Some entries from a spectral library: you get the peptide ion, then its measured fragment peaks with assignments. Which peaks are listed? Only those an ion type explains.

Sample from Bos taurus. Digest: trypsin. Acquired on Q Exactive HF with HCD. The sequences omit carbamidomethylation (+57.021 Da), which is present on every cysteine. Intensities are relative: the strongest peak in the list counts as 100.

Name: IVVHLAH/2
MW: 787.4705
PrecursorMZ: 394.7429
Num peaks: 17
110.071 100 H immonium
138.065 4 y1-H2O
156.077 44 y1
185.165 91 a2
213.160 33 b2
227.114 31 y2
239.132 34 y4++
288.667 19 y5++
322.186 12 y3-H2O
336.204 19 internal VVH
338.201 10 y6++
340.198 35 y3
421.254 20 internal VHLA
449.292 11 b4
477.256 35 y4
576.323 34 y5
675.392 10 y6
Confidence: 98%